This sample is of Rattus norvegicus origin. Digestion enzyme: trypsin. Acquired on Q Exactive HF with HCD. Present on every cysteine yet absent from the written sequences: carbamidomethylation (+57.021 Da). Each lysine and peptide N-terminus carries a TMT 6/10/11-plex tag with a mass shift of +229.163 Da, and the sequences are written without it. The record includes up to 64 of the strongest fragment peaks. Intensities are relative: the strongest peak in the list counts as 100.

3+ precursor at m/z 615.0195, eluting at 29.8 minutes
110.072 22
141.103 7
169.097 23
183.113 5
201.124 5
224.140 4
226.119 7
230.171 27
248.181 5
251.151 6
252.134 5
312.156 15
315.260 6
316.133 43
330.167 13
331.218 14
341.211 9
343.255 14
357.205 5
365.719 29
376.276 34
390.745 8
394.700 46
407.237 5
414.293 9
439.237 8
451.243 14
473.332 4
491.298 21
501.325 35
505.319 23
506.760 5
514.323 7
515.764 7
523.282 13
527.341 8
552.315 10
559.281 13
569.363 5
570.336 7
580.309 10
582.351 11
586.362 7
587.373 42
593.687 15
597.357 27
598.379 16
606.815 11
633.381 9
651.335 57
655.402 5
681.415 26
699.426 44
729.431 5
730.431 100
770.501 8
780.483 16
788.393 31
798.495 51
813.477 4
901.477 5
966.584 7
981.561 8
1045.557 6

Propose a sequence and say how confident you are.
TPVATVPAM[Oxidation]PQEK (firm)

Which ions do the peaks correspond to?
230.17: whole tag; 316.13: PAM[Oxidation] internal; 331.22: b1; 357.21: y4-17^2; 365.72: y4^2; 376.28: y1; 407.24: y5-64^2; 439.24: y5^2; 505.32: y2; 523.28: y7^2; 527.34: b3; 593.69: prec-64^3; 598.38: b4; 633.38: y3; 681.42: b5-18; 699.43: b5; 730.43: y4; 770.50: a6; 780.48: b6-18; 798.50: b6; 966.58: b8; 981.56: y7-64; 1045.56: y7